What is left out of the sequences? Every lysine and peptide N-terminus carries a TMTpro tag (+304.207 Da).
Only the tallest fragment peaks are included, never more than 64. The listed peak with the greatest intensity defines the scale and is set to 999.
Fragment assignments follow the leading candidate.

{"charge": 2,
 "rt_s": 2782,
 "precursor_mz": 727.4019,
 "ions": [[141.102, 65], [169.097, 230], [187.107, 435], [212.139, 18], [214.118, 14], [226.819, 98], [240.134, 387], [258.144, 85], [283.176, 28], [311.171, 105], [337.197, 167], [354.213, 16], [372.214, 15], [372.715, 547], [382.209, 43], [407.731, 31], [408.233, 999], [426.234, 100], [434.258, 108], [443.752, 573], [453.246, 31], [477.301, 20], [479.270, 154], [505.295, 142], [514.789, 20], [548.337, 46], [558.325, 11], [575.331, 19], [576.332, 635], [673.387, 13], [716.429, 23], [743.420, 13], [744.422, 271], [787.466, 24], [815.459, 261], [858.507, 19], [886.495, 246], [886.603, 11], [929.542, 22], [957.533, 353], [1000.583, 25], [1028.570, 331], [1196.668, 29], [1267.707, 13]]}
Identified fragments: b3 = 576.33, y2 = 187.11, y3-H2O = 240.13, b8 = 957.53, b9 = 1028.57, b5 = 744.42, b6 = 815.46, b7 = 886.50, y2-H2O = 169.10, b2 = 505.30, b1 = 434.26, y4-H2O = 311.17, y5 = 426.23, y3 = 258.14, a3 = 548.34, PAAAA internal = 382.21, PAAAAA internal = 453.25, b11 = 1196.67, a6 = 787.47, a5 = 716.43, a8 = 929.54, a2 = 477.30, a7 = 858.51, AAA internal = 214.12, b4 = 673.39, b12 = 1267.71, b3-H2O = 558.33
Match: EAAPAAAAAPAAPA
Confidence in the match: 0.99
Chemical formula: C58[13C]7H105N15[15N]2O20; Calculated monoisotopic mass: 1452.7897 Da; Error: -0.3 ppm; Explained intensity: 59%; Backbone bonds with an ion: 11 of 13; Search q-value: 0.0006

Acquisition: The proteins underwent trypsin digestion. The instrument was Orbitrap Fusion Lumos.